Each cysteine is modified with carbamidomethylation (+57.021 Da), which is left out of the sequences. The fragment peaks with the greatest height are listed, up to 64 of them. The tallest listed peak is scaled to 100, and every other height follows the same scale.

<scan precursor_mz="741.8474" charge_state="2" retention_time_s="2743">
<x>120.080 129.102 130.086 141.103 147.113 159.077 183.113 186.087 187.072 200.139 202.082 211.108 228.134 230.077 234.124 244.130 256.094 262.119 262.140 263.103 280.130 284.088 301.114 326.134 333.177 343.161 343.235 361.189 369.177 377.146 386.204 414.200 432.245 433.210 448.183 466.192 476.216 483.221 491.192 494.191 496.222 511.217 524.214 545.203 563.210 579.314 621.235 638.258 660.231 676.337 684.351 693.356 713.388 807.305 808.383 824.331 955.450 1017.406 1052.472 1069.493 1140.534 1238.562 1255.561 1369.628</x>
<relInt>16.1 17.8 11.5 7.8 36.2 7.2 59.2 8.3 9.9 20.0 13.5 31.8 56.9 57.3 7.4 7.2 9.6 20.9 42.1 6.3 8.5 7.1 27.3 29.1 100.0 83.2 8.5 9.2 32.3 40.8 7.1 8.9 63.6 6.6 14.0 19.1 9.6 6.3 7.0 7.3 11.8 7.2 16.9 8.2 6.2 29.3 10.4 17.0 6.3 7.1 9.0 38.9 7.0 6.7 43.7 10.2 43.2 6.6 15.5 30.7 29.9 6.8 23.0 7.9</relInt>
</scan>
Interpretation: LNDANFDNFVADK
Chance of being right: 0.99
Formula: C65H95N17O23 | Calculated monoisotopic mass: 1481.6787 Da | Mass error: +1.1 ppm | From protein: Protein disulfide-isomerase A4 (PDIA4, P13667) | Residues: 67-79 | Taxon: Homo sapiens | Observed mass: 1481.680 Da | Order taken from the database: L1-N2
Interpreted peaks: 120.080 Imm-F, 129.102 y1-H2O, 130.086 y1-NH3, 147.113 y1, 159.077 int DA-CO, 186.087 int AN, 187.072 int DA, 200.139 a2, 202.082 int ND-CO, 211.108 b2-NH3, 228.134 b2, 230.077 int ND, 234.124 int NF-CO, 244.130 y2-H2O, 262.119 int NF, 262.140 y2, 263.103 int FD, 301.114 int NDA, 326.134 b3-NH3, 333.177 y3, 343.161 b3, 361.189 int NFV, 377.146 int NFD, 386.204 a4, 414.200 b4, 432.245 y4, 433.210 int FVAD, 448.183 int DANF, 476.216 int DNFV, 511.217 b5-NH3, 524.214 int FDNF, 579.314 y5, 693.356 y6, 808.383 y7, 955.450 y8, 1052.472 y9-NH3, 1069.493 y9, 1140.534 y10, 1255.561 y11

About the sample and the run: The specimen is from Homo sapiens. Sample details: clinical group: histologically normal; time: adult; material: monocytes; extract: basic reversed-phase peptide fractionation; method: basic reversed-phase fractionation, LTQ Orbitrap Elite; fraction: 17. Spectra were acquired by HCD fragmentation.